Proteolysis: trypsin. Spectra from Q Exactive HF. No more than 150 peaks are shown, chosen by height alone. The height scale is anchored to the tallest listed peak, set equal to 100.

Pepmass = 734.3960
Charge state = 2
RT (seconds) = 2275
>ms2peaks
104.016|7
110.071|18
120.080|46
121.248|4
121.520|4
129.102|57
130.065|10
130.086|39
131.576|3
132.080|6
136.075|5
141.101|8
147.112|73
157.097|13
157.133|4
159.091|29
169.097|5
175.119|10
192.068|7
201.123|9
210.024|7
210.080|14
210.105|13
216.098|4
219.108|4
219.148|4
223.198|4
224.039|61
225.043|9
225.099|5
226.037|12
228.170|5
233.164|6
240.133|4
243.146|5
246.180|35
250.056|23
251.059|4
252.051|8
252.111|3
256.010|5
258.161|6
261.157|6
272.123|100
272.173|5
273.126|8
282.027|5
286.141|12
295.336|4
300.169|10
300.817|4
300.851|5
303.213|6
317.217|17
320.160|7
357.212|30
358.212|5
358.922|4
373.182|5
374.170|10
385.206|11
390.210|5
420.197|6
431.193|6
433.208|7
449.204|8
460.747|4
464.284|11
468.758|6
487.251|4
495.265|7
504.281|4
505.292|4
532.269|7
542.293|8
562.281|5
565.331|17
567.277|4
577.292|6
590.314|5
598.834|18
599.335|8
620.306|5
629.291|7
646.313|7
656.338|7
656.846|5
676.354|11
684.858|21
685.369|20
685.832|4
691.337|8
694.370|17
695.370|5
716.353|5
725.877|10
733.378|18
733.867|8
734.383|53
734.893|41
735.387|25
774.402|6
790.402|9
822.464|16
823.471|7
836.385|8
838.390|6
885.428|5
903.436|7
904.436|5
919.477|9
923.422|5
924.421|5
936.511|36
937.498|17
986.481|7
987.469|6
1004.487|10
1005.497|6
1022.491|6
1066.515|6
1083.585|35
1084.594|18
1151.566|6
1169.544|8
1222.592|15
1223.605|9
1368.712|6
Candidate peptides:
#1 VGDLFNKETFAVK | 0.99
PTMs: none
Error: +0.4 ppm
Cleavages seen: 12 of 12
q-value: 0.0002
Peak assignments: b3 at 272.123 | y1 at 147.112 | a2 at 129.102 | imm F at 120.080 | y1-NH3 at 130.086 | y8 at 936.511 | y2 at 246.180 | y9 at 1083.585 | a4 at 357.212 | y12 2+ at 684.858 | y9 iso1 at 1084.594 | y10 2+ at 598.834 | y3 at 317.217 | y5 at 565.331 | y6 at 694.370 | y7 at 822.464 | b11 at 1222.592 | b2 at 157.097 | b4 at 385.206 | y4 at 464.284 | y6-H2O at 676.354 | b9 at 1004.487 | p-NH3 2+ at 725.877 | y8-NH3 at 919.477 | b11 iso1 at 1223.605 | b3 iso1 at 273.126 | y9 2+ at 542.293 | y10 2+ iso1 at 599.335 | internal ETFA at 449.204 | b5 at 532.269 | internal TFA at 320.160 | b9-H2O at 986.481 | internal GDLF at 433.208 | b6 at 646.313 | b6-NH3 at 629.291 | y7 iso1 at 823.471 | b7 at 774.402 | internal LF-CO at 233.164 | b10 at 1151.566 | b9 iso1 at 1005.497 | y12 at 1368.712 | internal LF at 261.157 | b9-NH3 at 987.469 | y8 2+ at 468.758 | y2-H2O at 228.170 | y10-NH3 2+ at 590.314 | a4 iso1 at 358.212 | internal NK at 243.146 | y6 iso1 at 695.370 | internal FNK at 390.210 | b10-H2O 2+ at 567.277 | a5 at 504.281
Probably co-isolated: IWFVSPDEPHNK (2+), giving b2 at 300.169 | y4 at 495.265 | y7 at 836.385 | y8 at 923.422 | y9 at 1022.491 | y10 at 1169.544